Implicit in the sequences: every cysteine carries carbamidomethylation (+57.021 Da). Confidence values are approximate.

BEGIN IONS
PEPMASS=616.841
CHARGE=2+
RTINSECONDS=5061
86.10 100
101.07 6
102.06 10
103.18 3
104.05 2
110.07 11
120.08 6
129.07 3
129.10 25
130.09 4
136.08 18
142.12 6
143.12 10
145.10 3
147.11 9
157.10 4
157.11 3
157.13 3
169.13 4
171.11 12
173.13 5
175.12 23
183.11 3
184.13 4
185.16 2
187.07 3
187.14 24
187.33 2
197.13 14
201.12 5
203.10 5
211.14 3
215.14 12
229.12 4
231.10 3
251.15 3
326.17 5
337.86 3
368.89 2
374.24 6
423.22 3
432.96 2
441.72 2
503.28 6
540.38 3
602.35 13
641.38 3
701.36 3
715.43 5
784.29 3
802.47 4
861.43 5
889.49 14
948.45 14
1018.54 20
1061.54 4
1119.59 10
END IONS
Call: ITESSIVENLK [99%]
Modified residues: none
Molecular formula: C53H93N13O20
Explained intensity: 63%
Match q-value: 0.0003
Residues whose order the peaks leave open: N9-L10
Ion assignments:
| m/z | ion |
|---|---|
| 147.11 | y1+ |
| 374.24 | y3+ |
| 503.28 | y4+ |
| 602.35 | y5+ |
| 715.43 | y6+ |
| 802.47 | y7+ |
| 889.49 | y8+ |
| 1018.54 | y9+ |
| 1119.59 | y10+ |
| 215.14 | b2+ |
| 129.10 | y1-H2O+ |
| 130.09 | y1-NH3+ |
| 197.13 | b2-H2O+ |
| 326.17 | b3-H2O+ |
| 187.14 | a2+ |
| 173.13 | int SI-CO |
| 183.11 | int SI-H2O |
| 201.12 | int SI |
| 203.10 | int TE-CO |
| 229.12 | int VE |
| 231.10 | int TE |
| 86.10 | imm(L/I) |
| 102.06 | imm(E) |

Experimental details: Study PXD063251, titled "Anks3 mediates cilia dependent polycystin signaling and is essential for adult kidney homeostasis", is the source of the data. Biological source: Mus musculus. Conditions of this sample: strain: Pkd1 flox/flox; Pax8rtTA; TetOCre; material: primary kidney cell culture; extract: anti-Anks3 immunoprecipitate, 75 kDa gel band. The proteins were cleaved with trypsin. Instrument used: Q Exactive Plus.